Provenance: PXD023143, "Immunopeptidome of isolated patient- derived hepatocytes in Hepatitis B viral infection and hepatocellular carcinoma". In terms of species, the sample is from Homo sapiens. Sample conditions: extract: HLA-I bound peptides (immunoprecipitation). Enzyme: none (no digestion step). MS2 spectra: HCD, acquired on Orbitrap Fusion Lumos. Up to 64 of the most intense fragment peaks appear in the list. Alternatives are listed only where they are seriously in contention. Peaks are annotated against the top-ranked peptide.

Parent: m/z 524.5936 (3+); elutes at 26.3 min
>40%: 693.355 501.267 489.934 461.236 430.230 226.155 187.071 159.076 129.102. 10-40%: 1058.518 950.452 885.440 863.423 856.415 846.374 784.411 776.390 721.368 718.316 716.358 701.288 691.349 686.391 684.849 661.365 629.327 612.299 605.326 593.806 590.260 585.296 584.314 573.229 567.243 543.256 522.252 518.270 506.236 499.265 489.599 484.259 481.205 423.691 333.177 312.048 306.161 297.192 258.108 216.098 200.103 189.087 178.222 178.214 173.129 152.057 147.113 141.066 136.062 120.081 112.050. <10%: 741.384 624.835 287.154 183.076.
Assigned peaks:
- 159.076: a2
- 187.071: b2
- 258.108: b3
- 297.192: APK internal
- 306.161: y6-H2O++
- 333.177: y3
- 430.230: y4
- 501.267: y5
- 585.296: y11-NH3++
- 593.806: y11++
- 612.299: y6-NH3
- 629.327: y6
- 693.355: y13++
- 716.358: y7
- 741.384: b7
- 856.415: b8
- 1058.518: y10
Proposed sequence: GEAQKLNDSQAPKAD (99%)
Modifications: none | Theoretical neutral mass: 1570.7587 Da | Error: +0.2 ppm | Backbone bonds with an ion: 10 of 14 | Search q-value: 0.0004 | Precursor neutral mass: 1570.759 Da | Order not shown by the fragments: G1-E2, L6-N7, K13-D15